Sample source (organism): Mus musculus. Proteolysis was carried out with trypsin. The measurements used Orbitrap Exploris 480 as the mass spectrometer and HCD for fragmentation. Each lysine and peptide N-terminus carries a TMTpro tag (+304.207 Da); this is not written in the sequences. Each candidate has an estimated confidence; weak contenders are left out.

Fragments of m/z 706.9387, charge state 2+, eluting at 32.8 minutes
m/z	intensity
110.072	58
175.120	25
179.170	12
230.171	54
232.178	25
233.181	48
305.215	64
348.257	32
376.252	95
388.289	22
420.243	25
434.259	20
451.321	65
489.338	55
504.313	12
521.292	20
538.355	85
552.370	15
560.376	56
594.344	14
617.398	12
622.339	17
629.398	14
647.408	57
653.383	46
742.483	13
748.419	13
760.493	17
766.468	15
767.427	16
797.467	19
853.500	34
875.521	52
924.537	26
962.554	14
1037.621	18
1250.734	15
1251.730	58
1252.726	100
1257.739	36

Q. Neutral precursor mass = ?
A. 1411.863 Da, i.e. (m/z − 1.00728) × 2.

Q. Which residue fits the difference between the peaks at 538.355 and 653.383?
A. Gap: 115.028 | Match: aspartate (D) | Residue mass: 115.027

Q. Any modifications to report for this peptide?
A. Negative.

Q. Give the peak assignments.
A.
305.215,whole tag
348.257,a1
376.252,b1
451.321,y1
489.338,b2
538.355,y2
560.376,b3
629.398,b4-H2O
647.408,b4
653.383,y3
742.483,b5-H2O
760.493,b5
766.468,y4
853.500,y5
875.521,b6
924.537,y6
962.554,b7
1037.621,y7

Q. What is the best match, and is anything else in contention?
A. ALASIDSK
Certainty: firm

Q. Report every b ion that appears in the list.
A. b1, b2, b3, b4, b5, b6 and b7.

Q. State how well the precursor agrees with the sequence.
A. Error in ppm: +6.8 (calculated m/z 706.9339).